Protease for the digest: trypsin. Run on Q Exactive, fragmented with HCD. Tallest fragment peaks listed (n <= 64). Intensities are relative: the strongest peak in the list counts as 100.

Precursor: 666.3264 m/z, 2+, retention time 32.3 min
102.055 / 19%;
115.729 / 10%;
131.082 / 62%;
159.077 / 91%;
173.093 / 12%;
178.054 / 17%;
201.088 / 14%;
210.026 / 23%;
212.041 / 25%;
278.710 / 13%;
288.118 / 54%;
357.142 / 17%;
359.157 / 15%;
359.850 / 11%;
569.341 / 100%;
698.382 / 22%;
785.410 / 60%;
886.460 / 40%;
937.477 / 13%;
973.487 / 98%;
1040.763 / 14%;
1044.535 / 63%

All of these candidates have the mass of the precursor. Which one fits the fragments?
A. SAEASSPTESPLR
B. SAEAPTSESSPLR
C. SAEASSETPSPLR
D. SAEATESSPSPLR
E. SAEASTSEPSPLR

The peptide is SAEASTSEPSPLR (E).

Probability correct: 99%
Assigned peaks: 102.055 = E immonium, 131.082 = a2, 159.077 = b2, 173.093 = internal-AE-CO, 201.088 = internal-AE, 288.118 = b3, 359.157 = b4, 569.341 = y5, 698.382 = y6, 785.410 = y7, 886.460 = y8, 973.487 = y9, 1044.535 = y10